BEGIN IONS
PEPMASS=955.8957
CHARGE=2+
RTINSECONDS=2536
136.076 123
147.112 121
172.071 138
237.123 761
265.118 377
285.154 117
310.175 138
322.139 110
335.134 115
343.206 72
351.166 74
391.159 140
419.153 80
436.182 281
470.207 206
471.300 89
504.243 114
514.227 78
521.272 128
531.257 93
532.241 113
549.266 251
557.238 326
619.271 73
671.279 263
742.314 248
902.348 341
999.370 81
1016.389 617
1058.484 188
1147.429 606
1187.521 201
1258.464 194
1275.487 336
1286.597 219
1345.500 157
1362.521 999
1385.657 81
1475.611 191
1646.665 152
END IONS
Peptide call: TYGNLSQMNC(+57.02)ANSC(+57.02)YK - firm, 99%
Modifications: carbamidomethylation on C10 and carbamidomethylation on C14 | Molecular formula: C77H119N23O28S3 | Calculated mass: 1909.7757 Da | Mass error: +0.6 ppm | Explained intensity: 86%
Fragment matches: 136.08 -> immonium Y; 147.11 -> y1; 172.07 -> internal GN; 237.12 -> a2; 265.12 -> b2; 285.15 -> internal GNL; 310.18 -> y2; 322.14 -> b3; 335.13 -> internal YGN; 419.15 -> b4-NH3; 436.18 -> b4; 470.21 -> y3; 521.27 -> a5; 531.26 -> b5-H2O; 532.24 -> b5-NH3; 549.27 -> b5; 557.24 -> y4; 619.27 -> b6-NH3; 671.28 -> y5; 742.31 -> y6; 902.35 -> y7; 999.37 -> y8-NH3; 1016.39 -> y8; 1147.43 -> y9; 1258.46 -> y10-NH3; 1275.49 -> y10; 1345.50 -> y11-NH3; 1362.52 -> y11; 1475.61 -> y12; 1646.67 -> y14

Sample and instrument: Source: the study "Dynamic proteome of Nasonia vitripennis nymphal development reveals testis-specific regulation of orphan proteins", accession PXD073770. The sample was taken from Nasonia vitripennis. The proteins underwent trypsin digestion. Acquired on Q Exactive HF.